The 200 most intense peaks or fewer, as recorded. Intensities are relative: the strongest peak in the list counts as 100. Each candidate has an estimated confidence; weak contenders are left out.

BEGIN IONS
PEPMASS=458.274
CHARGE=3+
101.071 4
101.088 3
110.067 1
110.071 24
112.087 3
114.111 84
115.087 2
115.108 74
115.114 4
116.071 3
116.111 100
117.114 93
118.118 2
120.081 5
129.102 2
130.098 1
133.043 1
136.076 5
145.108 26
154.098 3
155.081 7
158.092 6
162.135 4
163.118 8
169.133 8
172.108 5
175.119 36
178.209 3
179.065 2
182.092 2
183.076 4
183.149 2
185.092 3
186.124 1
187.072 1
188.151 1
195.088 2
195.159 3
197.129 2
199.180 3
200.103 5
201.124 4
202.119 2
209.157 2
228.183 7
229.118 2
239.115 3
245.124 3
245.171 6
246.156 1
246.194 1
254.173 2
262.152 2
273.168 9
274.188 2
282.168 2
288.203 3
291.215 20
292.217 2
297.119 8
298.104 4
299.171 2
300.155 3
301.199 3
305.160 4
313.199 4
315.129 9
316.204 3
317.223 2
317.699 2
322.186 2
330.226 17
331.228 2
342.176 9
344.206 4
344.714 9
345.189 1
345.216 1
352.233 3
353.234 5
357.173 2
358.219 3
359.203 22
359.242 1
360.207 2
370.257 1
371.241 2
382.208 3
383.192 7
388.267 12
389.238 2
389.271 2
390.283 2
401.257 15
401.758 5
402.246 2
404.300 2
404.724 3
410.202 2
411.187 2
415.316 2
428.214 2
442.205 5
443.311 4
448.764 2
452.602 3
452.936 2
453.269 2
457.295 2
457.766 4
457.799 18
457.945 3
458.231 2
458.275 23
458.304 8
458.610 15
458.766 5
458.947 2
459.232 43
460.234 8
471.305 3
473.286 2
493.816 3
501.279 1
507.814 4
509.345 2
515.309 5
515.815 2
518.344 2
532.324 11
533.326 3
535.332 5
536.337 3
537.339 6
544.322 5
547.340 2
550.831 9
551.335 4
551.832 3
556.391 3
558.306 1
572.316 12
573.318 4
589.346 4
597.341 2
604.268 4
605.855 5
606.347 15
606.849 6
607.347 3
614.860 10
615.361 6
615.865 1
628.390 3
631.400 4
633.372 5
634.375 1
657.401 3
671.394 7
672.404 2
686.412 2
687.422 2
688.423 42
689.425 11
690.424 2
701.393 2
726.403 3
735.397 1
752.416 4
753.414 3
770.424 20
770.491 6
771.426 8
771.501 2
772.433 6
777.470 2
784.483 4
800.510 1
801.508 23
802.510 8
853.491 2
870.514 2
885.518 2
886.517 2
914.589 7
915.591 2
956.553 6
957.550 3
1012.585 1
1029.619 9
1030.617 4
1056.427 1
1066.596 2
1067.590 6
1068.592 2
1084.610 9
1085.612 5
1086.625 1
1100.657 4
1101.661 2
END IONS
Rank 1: (+144.10)-QADIIGK(+144.10)PSR (confidence 0.90)
Molecular formula: C54[13C]6H105N17[15N]2O17
Bonds covered: 9 of 9
Protein: Glycerol-3-phosphate phosphatase (Pgp, Q8CHP8)
Position in protein: 229-238
Protein's organism: Mus musculus
Precursor neutral mass: 1371.800 Da
Peak labels: 101.071 [immonium Q], 112.087 [immonium R-NH3], 114.111 [reporter ion], 115.108 [reporter ion], 115.114 [reporter ion], 116.111 [reporter ion], 117.114 [reporter ion], 118.118 [reporter ion M+1], 145.108 [tag ion], 158.092 [y1-NH3], 175.119 [y1], 245.124 [y2-NH3], 245.171 [a1], 262.152 [y2], 273.168 [b1], 300.155 [internal-ADI], 316.204 [y4++], 342.176 [y3-NH3], 344.206 [b2], 344.714 [y5++], 345.216 [y5++ M+1], 359.203 [y3], 360.207 [y3 M+1], 401.257 [y6++], 401.758 [y6++ M+1], 442.205 [b3-NH3], 443.311 [internal-IGK(+144.10)], 452.602 [p-NH3+++], 452.936 [p-NH3+++ M+1], 453.269 [p-NH3+++ M+2], 458.275 [p+++], 458.610 [p+++ M+1], 458.947 [p+++ M+2], 507.814 [b7++], 515.309 [y8++], 515.815 [y8++ M+1], 544.322 [a4], 547.340 [b8-H2O++], 550.831 [y9++], 551.335 [y9++ M+1], 551.832 [y9++ M+2], 556.391 [internal-IIGK(+144.10)], 572.316 [b4], 573.318 [b4 M+1], 631.400 [y4], 671.394 [y5-NH3], 688.423 [y5], 689.425 [y5 M+1], 690.424 [y5 M+2], 784.483 [y6-NH3], 801.508 [y6], 802.510 [y6 M+1], 914.589 [y7], 915.591 [y7 M+1], 1012.585 [y8-NH3], 1029.619 [y8], 1030.617 [y8 M+1], 1100.657 [y9], 1101.661 [y9 M+1]

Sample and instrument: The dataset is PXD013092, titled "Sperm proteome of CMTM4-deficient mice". The sample under study is from Mus musculus. The sample: material: sperm; itraq mix: Cmtm4 knockout and wild type. The protease used was trypsin. Measurements were performed with Q Exactive as the instrument.